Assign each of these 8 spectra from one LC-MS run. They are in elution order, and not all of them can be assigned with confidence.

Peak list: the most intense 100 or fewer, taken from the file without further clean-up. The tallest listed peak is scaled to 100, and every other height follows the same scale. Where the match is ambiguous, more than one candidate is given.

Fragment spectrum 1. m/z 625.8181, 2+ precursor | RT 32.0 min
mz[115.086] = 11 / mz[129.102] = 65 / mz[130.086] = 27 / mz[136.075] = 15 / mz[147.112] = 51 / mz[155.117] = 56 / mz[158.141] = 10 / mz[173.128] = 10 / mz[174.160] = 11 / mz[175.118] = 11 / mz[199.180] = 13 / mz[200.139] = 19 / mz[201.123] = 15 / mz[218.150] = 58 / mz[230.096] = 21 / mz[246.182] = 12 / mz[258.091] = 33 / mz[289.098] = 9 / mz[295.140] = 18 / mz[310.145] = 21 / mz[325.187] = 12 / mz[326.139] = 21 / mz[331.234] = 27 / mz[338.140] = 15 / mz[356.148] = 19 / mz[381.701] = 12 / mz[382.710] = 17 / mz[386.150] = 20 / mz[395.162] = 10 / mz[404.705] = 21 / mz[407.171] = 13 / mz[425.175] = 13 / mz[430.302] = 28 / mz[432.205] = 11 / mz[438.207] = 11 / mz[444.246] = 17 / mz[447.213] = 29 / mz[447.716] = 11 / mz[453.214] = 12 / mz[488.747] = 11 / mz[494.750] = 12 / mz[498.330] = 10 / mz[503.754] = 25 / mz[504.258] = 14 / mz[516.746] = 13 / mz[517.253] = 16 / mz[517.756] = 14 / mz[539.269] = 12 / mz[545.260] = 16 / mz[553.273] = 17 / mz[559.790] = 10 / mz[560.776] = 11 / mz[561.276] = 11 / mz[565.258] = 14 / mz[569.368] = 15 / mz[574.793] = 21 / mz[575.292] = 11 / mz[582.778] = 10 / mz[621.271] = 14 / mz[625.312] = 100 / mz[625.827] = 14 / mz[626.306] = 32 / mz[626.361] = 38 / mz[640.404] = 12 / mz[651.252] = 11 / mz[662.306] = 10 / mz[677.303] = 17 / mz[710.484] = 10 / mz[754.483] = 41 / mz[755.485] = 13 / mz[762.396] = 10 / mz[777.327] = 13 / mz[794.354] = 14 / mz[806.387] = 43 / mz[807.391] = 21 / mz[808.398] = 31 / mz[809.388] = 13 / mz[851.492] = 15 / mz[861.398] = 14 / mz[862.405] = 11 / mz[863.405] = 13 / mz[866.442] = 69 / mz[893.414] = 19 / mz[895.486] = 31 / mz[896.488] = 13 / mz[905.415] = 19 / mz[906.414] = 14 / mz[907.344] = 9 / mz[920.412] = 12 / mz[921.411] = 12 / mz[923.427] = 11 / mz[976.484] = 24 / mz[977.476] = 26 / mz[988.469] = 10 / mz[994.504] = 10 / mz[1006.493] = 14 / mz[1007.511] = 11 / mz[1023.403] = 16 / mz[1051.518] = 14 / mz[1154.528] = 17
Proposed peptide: LSKDPNIVIAK, carrying an iron(III) ion in place of three protons (+52.911 Da) at an undetermined site
Confidence in the match: high, 90%
Close rivals: nothing close
Taxon: Homo sapiens
Peaks accounted for: y1-H2O at 129.102; y1-NH3 at 130.086; y1 at 147.112; a2 at 173.128; y2-H2O at 200.139; b2 at 201.123; y2 at 218.150; b5-NH3 2+ at 289.098; y3 at 331.234; y4 at 430.302; b9 2+ at 517.253; b9 2+ isotope at 517.756; y6-NH3 at 640.404; y7 at 754.483; y7 isotope at 755.485; b8 at 920.412; b8 isotope at 921.411

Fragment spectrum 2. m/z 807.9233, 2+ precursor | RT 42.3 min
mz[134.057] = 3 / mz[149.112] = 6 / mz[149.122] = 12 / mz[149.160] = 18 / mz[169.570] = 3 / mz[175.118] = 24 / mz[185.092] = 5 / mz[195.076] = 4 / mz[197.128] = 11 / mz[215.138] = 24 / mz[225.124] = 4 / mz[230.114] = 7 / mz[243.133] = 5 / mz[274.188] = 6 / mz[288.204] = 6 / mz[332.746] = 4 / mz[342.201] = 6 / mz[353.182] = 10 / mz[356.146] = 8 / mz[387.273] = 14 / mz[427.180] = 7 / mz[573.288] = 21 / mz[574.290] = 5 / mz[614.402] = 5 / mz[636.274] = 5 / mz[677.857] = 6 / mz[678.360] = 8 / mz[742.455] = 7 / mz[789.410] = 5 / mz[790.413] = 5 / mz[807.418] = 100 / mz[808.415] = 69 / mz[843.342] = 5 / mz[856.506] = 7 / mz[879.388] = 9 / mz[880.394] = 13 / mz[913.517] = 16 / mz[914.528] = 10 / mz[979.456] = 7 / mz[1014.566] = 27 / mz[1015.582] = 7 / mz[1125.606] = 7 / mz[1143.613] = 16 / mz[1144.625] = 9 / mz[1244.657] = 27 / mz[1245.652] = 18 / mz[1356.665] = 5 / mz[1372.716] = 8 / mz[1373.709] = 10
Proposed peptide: EIQTT(+27.99)TGNQQVLVR
Confidence in the match: high, 90%
Close rivals: nothing close
Mods: formylation on T5 | Formula: C67H115N21O25 | Calculated monoisotopic mass: 1613.8373 Da | Cleavages seen: 11 of 13 | Taxon: Homo sapiens
Peaks accounted for: y1 at 175.118; a2 at 215.138; b2-H2O at 225.124; int QT at 230.114; b2 at 243.133; y2 at 274.188; b3-H2O at 353.182; y3 at 387.273; y5 at 614.402; y12-H2O 2+ at 677.857; y12-NH3 2+ at 678.360; y6 at 742.455; y7 at 856.506; y8 at 913.517; y8 isotope at 914.528; y9 at 1014.566; y10-H2O at 1125.606; y10 at 1143.613; y10 isotope at 1144.625; y11 at 1244.657; y11 isotope at 1245.652; y12 at 1372.716; y12 isotope at 1373.709

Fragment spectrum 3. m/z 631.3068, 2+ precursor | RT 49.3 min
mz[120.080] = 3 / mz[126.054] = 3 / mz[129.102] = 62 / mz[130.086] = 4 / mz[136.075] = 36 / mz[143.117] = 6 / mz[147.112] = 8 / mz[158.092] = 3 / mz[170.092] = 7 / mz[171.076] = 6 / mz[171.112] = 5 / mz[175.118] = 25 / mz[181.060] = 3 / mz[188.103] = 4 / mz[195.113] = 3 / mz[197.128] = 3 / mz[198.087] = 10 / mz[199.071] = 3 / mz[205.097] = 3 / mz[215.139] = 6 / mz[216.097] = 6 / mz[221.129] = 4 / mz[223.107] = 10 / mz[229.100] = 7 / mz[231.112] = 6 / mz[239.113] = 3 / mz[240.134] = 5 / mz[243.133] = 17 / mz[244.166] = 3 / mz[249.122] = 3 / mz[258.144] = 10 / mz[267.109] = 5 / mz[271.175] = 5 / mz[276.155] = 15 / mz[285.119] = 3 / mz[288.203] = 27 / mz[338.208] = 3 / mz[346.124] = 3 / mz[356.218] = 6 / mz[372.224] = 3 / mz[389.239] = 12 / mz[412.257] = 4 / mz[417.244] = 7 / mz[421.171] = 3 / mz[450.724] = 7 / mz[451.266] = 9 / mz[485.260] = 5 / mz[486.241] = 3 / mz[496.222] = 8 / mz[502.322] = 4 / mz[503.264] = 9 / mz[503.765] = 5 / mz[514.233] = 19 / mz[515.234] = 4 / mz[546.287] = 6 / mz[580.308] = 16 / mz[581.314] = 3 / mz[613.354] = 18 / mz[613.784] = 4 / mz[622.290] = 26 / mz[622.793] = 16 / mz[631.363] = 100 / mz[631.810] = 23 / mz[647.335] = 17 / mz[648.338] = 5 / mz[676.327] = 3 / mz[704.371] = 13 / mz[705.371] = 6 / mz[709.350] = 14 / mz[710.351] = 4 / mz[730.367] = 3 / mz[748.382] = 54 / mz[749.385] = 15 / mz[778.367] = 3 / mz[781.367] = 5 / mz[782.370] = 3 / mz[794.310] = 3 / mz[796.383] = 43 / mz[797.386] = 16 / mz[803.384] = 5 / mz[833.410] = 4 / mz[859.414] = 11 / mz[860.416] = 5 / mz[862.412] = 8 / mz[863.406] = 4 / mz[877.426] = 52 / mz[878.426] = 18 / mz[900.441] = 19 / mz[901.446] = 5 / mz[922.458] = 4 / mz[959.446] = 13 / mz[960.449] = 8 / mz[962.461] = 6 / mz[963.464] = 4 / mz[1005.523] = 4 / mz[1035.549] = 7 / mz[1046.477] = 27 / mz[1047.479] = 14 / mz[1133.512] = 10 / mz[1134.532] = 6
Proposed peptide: C(+39.99)LKETTEEIR
Confidence in the match: moderate, 75%
Close rivals: anything else (very low, 25%)
Peaks accounted for: y1-NH3 at 158.092; y1 at 175.118; a2 at 229.100; y2-NH3 at 271.175; y2 at 288.203; y3 at 417.244; a4 at 486.241; b4-H2O at 496.222; y8 2+ at 503.264; y8 2+ isotope at 503.765; b4 at 514.233; b4 isotope at 515.234; y4 at 546.287; y5 at 647.335; y5 isotope at 648.338; y6-H2O at 730.367; y6 at 748.382; y6 isotope at 749.385; y7-H2O at 859.414; y7-H2O isotope at 860.416; y7 at 877.426; y7 isotope at 878.426; y8 at 1005.523

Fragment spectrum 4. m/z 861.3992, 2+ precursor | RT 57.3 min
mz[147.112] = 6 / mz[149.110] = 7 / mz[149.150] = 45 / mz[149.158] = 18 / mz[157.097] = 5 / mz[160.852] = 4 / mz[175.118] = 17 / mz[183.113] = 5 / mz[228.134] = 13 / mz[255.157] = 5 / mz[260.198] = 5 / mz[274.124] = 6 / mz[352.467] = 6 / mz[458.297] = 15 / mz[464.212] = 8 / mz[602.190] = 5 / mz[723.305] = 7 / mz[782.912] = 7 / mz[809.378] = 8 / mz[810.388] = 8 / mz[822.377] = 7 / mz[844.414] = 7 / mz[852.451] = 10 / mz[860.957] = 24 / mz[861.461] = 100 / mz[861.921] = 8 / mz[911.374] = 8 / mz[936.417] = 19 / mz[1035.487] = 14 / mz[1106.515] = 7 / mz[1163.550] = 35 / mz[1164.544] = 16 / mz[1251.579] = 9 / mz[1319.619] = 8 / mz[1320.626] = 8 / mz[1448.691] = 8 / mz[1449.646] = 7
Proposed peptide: LC(+57.02)EGVGAVNVC(+57.02)VSS(+27.99)SR
Confidence in the match: very low, 30%
Close rivals: LC(+57.02)EGVGAVNVC(+57.02)VSSS(+27.99)R (very low, 30%); LC(+57.02)EGVGAVNVC(+57.02)VS(+27.99)SSR (very low, 30%)
Same sequence; the site is what is uncertain.
Peaks accounted for, assuming the first: int GV at 157.097; y1 at 175.118; int VGA at 228.134; b2 at 274.124; y4 at 464.212; y6 at 723.305; y7 at 822.377; y8 at 936.417; y9 at 1035.487; y10 at 1106.515; y11 at 1163.550; y11 isotope at 1164.544; y13 at 1319.619; y13 isotope at 1320.626; y14 at 1448.691

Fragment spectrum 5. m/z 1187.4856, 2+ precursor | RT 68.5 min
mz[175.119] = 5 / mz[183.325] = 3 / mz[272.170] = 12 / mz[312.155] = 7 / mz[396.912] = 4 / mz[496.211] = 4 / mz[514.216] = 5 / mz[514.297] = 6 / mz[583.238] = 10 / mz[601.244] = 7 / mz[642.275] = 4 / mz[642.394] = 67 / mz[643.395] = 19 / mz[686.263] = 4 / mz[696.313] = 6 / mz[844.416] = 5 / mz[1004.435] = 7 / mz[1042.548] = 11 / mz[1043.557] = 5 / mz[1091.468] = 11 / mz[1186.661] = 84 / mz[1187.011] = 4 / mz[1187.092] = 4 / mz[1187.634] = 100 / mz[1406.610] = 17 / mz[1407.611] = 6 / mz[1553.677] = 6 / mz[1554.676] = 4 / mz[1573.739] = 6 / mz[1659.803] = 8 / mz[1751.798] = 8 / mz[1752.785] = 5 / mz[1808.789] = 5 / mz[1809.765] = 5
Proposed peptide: TGSC(+57.02)C(+57.02)GPTFS(+27.99)SLSC(+57.02)GGGC(+57.02)LQPR
Confidence in the match: very low, 20%
Close rivals: TGSC(+57.02)C(+57.02)GPTFSS(+27.99)LSC(+57.02)GGGC(+57.02)LQPR (very low, 20%); anything else (low, 60%)
Same sequence; the site is what is uncertain.
Peaks accounted for, assuming the first: y1 at 175.119; y2 at 272.170; y8 at 844.416; y9 at 1004.435; y10 at 1091.468; y13 at 1406.610; y13 isotope at 1407.611; y14 at 1553.677; y14 isotope at 1554.676; y16 at 1751.798; y17 at 1808.789

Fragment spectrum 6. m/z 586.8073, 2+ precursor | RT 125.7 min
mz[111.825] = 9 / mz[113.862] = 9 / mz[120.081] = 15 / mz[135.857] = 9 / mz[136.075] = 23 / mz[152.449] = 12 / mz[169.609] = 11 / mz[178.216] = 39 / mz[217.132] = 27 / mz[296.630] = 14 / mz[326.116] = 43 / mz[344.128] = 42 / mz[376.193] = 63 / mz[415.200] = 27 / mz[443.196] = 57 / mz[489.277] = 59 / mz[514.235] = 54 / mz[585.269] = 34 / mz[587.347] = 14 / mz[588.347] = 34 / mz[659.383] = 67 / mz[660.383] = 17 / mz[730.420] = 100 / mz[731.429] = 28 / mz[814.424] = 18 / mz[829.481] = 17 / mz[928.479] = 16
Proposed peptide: C(+39.99)TVVAAVLGSGR
Confidence in the match: low, 40%
Close rivals: anything else (low, 60%)
Peaks accounted for: b3-H2O at 326.116; b3 at 344.128; y4 at 376.193; a4 at 415.200; b4 at 443.196; y5 at 489.277; b5 at 514.235; y7 at 659.383; y7 isotope at 660.383; y8 at 730.420; y8 isotope at 731.429; y9 at 829.481

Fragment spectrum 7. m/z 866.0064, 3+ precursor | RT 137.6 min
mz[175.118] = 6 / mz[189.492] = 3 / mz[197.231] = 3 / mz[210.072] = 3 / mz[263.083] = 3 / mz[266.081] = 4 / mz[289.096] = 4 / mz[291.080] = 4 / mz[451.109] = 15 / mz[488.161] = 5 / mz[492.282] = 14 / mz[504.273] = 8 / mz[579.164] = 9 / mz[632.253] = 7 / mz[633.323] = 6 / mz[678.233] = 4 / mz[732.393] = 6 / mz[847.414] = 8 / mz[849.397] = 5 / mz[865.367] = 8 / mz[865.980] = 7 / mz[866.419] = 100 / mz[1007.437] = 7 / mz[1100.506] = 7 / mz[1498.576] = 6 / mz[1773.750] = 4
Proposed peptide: C(+39.99)FC(+57.02)QVSGYLDDC(+57.02)TC(+57.02)DVETIDR
Confidence in the match: moderate, 75%
Close rivals: anything else (very low, 25%)
Peaks accounted for: y1 at 175.118; a2 at 263.083; int C(+57.02)Q at 289.096; b2 at 291.080; b3 at 451.109; y4 at 504.273; b4 at 579.164; y5 at 633.323; b5 at 678.233; y6 at 732.393; y7 at 847.414; y8 at 1007.437; y12 at 1498.576

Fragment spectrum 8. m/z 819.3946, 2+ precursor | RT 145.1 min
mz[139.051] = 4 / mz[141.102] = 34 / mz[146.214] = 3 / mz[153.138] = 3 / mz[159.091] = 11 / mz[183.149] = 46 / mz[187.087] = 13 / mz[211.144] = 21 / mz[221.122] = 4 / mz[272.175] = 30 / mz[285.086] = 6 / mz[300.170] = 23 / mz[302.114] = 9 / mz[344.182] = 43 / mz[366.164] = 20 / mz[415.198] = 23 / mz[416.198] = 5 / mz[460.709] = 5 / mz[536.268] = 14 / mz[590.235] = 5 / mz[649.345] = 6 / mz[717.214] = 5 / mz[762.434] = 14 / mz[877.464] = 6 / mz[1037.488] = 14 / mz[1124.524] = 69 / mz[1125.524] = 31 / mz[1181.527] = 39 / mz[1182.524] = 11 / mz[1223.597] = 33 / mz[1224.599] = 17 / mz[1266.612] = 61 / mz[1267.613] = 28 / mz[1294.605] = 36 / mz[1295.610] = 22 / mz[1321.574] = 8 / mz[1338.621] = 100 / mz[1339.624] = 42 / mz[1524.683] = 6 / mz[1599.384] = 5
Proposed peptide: no confident match

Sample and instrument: The sample was prepared from Homo sapiens. Conditions of this sample: material: retinal pigment epithelium, organelle-enriched fraction; clinical group: no AMD (Minnesota Grading System stage 1). Protein cleavage by trypsin. MS/MS acquired on Orbitrap Fusion Lumos.